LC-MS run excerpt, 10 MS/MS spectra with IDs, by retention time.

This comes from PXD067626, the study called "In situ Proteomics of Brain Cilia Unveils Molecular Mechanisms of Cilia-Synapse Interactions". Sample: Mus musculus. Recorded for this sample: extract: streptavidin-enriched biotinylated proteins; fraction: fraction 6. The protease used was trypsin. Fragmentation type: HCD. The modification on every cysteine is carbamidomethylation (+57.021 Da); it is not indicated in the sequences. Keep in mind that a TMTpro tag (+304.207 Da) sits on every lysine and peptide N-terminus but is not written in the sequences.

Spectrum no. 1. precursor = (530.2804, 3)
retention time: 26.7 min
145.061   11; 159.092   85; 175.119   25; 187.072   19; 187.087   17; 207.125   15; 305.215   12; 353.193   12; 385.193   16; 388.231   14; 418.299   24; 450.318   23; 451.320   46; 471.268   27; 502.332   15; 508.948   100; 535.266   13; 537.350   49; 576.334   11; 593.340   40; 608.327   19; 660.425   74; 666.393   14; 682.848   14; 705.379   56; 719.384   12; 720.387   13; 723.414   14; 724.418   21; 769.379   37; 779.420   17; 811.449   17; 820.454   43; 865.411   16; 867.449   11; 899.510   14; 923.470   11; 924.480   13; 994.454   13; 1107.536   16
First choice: LLECPHM[+15.9949]NVR
Estimated confidence: near certain, 99%
Elemental formula: C61[13C]7H114N18[15N]2O19S2; Order taken from the database: L2-E3, P5-H6, N8-V9
Fragment assignments: 175.119 y1+; 388.231 y3+; 535.266 y4+; 769.379 y6+; 385.193 y6++; 418.299 b1+; 660.425 b3+; 820.454 b4+; 471.268 y4-CH4SO+; 608.327 y5-CH4SO+; 705.379 y6-CH4SO+; 353.193 y6-CH4SO++; 865.411 y7-CH4SO+; 994.454 y8-CH4SO+; 1107.536 y9-CH4SO+; 508.948 precursor-CH4SO+++; 305.215 cleaved tag

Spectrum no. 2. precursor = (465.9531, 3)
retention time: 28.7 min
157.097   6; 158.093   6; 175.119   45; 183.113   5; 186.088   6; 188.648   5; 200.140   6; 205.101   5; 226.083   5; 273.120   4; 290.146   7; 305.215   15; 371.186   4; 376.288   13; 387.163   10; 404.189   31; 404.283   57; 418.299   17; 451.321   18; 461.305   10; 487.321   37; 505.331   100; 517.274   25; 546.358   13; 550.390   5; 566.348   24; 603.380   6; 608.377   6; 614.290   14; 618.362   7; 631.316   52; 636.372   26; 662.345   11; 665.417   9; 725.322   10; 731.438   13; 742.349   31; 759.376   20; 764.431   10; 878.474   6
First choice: LQGQVDK
Estimated confidence: very likely, 90%
Elemental formula: C49[13C]14H108N12[15N]4O18; Order taken from the database: none
Fragment assignments: 451.321 y1+; 566.348 y2+; 665.417 y3+; 418.299 b1+; 546.358 b2+; 603.380 b3+; 731.438 b4+; 305.215 cleaved tag

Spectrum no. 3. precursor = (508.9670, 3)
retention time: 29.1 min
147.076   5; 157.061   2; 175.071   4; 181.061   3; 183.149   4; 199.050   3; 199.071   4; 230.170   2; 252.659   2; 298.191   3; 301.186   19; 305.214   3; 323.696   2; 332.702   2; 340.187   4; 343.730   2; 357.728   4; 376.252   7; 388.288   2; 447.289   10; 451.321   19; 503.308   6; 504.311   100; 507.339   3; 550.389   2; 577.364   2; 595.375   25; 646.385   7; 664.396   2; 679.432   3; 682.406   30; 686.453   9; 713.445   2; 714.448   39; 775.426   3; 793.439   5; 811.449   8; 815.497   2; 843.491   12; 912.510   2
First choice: AAGPLESSGK
Estimated confidence: near certain, 99%
Elemental formula: C54[13C]14H115N13[15N]4O21; Order taken from the database: P4-L5, S8-G9
Fragment assignments: 451.321 y1+; 595.375 y3+; 298.191 y3++; 682.406 y4+; 811.449 y5+; 376.252 b1+; 447.289 b2+; 504.311 b3+; 714.448 b5+; 843.491 b6+; 577.364 y3-H2O+; 664.396 y4-H2O+; 332.702 y4-H2O++; 793.439 y5-H2O+; 912.510 b7-H2O+; 686.453 a5+; 815.497 a6+; 147.076 int SS-CO; 157.061 int SS-H2O; 175.071 int SS; 340.187 int PLE; 305.214 cleaved tag

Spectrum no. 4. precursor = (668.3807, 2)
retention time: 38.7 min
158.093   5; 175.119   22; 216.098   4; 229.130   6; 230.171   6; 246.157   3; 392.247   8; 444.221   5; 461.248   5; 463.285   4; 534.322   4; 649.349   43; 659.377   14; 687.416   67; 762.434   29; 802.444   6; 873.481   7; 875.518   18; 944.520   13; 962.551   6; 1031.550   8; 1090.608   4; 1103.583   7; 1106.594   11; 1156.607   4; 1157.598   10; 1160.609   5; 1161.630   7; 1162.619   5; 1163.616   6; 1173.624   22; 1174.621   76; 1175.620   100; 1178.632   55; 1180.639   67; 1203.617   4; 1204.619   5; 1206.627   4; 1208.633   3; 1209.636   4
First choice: SAADLISQAR
Estimated confidence: near certain, 99%
Elemental formula: C50[13C]7H99N15[15N]2O19; Order taken from the database: none
Fragment assignments: 175.119 y1+; 246.157 y2+; 461.248 y4+; 687.416 y6+; 802.444 y7+; 873.481 y8+; 944.520 y9+; 392.247 b1+; 463.285 b2+; 534.322 b3+; 649.349 b4+; 762.434 b5+; 875.518 b6+; 962.551 b7+; 1090.608 b8+; 158.093 y1-NH3+; 229.130 y2-NH3+; 444.221 y4-NH3+; 659.377 precursor-H2O++; 216.098 int SQ

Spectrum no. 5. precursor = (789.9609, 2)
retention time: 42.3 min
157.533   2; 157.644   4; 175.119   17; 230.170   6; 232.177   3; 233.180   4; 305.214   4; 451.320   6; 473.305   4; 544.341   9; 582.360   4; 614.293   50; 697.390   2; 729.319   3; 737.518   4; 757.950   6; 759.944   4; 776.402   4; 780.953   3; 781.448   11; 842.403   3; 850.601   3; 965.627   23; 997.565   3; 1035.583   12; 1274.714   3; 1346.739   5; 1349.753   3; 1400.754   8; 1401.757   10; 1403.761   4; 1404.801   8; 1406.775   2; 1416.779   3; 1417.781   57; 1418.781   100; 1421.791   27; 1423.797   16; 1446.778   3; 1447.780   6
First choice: KIDYFER
Estimated confidence: very likely, 95%
Elemental formula: C61[13C]14H117N13[15N]4O19; Order taken from the database: Y4-E6
Fragment assignments: 175.119 y1+; 614.293 y4+; 729.319 y5+; 842.403 y6+; 737.518 b1+; 850.601 b2+; 965.627 b3+; 1404.801 b6+; 780.953 precursor-H2O++; 781.448 precursor-NH3++; 305.214 cleaved tag

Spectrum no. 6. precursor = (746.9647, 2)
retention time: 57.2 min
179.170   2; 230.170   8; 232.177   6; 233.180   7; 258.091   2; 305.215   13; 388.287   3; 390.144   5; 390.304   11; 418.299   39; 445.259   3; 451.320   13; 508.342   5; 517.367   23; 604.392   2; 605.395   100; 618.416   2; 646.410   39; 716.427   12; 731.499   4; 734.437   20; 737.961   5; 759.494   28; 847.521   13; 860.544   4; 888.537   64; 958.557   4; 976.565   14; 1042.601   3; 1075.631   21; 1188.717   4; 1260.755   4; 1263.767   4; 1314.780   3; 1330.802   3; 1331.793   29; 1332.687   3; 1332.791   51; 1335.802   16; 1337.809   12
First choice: LVEIEPGK
Estimated confidence: near certain, 99%
Elemental formula: C56[13C]14H119N11[15N]4O19; Order taken from the database: none
Fragment assignments: 451.320 y1+; 508.342 y2+; 605.395 y3+; 734.437 y4+; 847.521 y5+; 976.565 y6+; 1075.631 y7+; 418.299 b1+; 517.367 b2+; 646.410 b3+; 759.494 b4+; 888.537 b5+; 716.427 y4-H2O+; 958.557 y6-H2O+; 390.304 a1+; 618.416 a3+; 731.499 a4+; 860.544 a5+; 737.961 precursor-H2O++; 305.215 cleaved tag

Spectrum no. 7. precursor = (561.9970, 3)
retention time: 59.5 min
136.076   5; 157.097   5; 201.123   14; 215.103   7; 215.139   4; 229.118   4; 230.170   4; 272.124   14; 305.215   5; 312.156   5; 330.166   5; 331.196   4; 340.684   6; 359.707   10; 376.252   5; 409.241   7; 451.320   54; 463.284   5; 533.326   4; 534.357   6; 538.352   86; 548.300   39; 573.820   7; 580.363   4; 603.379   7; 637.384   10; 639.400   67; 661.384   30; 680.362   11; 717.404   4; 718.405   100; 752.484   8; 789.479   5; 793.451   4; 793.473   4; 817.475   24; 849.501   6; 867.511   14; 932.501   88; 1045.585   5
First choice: AGDLGVDLTSK
Estimated confidence: near certain, 99%
Elemental formula: C61[13C]14H128N14[15N]4O24; Order taken from the database: G2-D3
Fragment assignments: 451.320 y1+; 538.352 y2+; 639.400 y3+; 752.484 y4+; 867.511 y5+; 376.252 b1+; 548.300 b3+; 661.384 b4+; 718.405 b5+; 817.475 b6+; 932.501 b7+; 1045.585 b8+; 849.501 y5-H2O+; 789.479 a6+; 157.097 int GV; 201.123 int DL-CO; 215.103 int VD; 215.139 int LT; 229.118 int DL; 272.124 int GVD; 312.156 int DLT-H2O; 330.166 int DLT; 305.215 cleaved tag

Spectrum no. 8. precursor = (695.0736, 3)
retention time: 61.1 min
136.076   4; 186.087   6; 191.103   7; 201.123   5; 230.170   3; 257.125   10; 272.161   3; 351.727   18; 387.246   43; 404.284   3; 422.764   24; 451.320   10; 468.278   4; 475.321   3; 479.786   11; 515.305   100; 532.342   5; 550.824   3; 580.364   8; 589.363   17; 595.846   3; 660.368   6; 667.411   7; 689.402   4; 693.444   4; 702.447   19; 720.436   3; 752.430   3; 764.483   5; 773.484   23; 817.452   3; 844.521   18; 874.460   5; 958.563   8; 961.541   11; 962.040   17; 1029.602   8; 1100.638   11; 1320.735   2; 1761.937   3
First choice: LRYPINEEALEK
Estimated confidence: very likely, 90%
Elemental formula: C82[13C]14H157N19[15N]4O27; Order taken from the database: L1-E7
Fragment assignments: 451.320 y1+; 580.364 y2+; 693.444 y3+; 764.483 y4+; 595.846 b7++; 660.368 b8++; 752.430 b10++; 720.436 b3-NH3+; 689.402 precursor-NH3+++; 136.076 imm. Y

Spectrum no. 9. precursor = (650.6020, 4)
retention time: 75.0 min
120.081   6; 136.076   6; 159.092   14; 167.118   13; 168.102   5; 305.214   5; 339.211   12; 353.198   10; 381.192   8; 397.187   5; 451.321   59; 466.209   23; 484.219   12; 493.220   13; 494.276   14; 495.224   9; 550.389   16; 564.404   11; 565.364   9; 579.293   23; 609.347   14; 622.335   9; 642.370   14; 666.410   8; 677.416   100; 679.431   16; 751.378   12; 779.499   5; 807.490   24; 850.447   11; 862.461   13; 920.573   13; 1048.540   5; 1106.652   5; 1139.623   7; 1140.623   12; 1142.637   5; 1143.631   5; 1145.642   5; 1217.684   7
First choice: EGLSGGGWLEQTDSVLTNK
Estimated confidence: very likely, 90%
Elemental formula: C101[13C]14H185N25[15N]4O38; Order taken from the database: E1-G7, L9-V15
Fragment assignments: 451.321 y1+; 565.364 y2+; 666.410 y3+; 779.499 y4+; 862.461 b7+; 1048.540 b8+; 159.092 imm. W; 305.214 cleaved tag

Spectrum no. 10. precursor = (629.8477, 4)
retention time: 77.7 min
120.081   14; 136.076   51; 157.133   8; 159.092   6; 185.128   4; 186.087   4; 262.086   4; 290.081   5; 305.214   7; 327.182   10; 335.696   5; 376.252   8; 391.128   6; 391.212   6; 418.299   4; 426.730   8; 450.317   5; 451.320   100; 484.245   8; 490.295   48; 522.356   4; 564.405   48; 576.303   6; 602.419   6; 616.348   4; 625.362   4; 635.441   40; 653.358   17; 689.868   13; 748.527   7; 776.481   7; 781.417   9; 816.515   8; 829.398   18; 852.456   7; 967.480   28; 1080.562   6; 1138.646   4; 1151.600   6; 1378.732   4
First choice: ANYQADLANITCEIAIK
Estimated confidence: near certain, 99%
Elemental formula: C98[13C]14H184N24[15N]4O34S; Order taken from the database: N9-I10, T11-E13
Fragment assignments: 451.320 y1+; 564.405 y2+; 635.441 y3+; 748.527 y4+; 1138.646 y7+; 376.252 b1+; 490.295 b2+; 653.358 b3+; 781.417 b4+; 852.456 b5+; 967.480 b6+; 1080.562 b7+; 1151.600 b8+; 1378.732 b10+; 625.362 a3+; 157.133 int LA-CO; 185.128 int LA; 186.087 int AN; 262.086 int TC; 290.081 int CE; 391.128 int TCE; 136.076 imm. Y; 305.214 cleaved tag